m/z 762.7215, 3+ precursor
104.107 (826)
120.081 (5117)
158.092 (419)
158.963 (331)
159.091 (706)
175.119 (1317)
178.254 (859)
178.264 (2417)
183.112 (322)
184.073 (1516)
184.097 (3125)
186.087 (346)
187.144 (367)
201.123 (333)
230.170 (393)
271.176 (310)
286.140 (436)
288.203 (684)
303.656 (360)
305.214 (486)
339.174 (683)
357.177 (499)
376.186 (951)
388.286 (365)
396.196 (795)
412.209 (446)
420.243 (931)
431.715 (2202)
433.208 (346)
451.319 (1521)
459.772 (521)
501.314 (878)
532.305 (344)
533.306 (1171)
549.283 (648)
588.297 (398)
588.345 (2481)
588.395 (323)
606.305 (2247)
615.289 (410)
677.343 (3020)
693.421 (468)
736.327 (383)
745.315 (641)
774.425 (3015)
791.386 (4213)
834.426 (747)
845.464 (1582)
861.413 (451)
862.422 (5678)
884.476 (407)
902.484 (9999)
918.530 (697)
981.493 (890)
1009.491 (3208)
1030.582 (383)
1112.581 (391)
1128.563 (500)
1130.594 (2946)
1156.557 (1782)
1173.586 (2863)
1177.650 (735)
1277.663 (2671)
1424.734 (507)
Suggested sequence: (tmtpro)-DEGANAFFK(succ)GAWSNVLR
Confidence: high, 90%
Runners-up: none close
Modifications: a TMTpro tag on the N-terminus and succinylation on K9
Formula: C97[13C]7H153N25[15N]2O31
Cleavages seen: 15 of 16
Protein's organism: Mus musculus
Order not fixed by the main ion series: N14-V15
Explained peaks: [(902.484, "y8"), (862.422, "b6"), (120.081, "Imm-F"), (791.386, "b5"), (1009.491, "b7"), (677.343, "b4"), (774.425, "y6"), (1130.594, "y9"), (1277.663, "y10"), (588.345, "y5"), (606.305, "b3"), (1156.557, "b8"), (845.464, "y7"), (175.119, "y1"), (376.186, "int(FK(succ))"), (420.243, "b1"), (981.493, "a7"), (501.314, "y4"), (834.426, "a6"), (159.091, "Imm-W"), (288.203, "y2"), (549.283, "b2"), (1424.734, "y11"), (1128.563, "a8"), (357.177, "int(K(succ)GA)"), (305.214, "tag ion"), (286.140, "int(K(succ)G)"), (158.092, "y1-NH3"), (884.476, "y8-H2O"), (588.297, "b3-H2O"), (1112.581, "y9-H2O"), (433.208, "int(FK(succ)G)"), (186.087, "int(AN)"), (271.176, "y2-NH3")]

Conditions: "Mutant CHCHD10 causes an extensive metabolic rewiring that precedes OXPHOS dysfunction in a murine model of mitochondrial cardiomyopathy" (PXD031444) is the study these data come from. Species sampled: Mus musculus. Conditions of this sample: material: heart. The digesting enzyme was trypsin. Peptides were fragmented with HCD and the spectra were recorded on Orbitrap Fusion Lumos.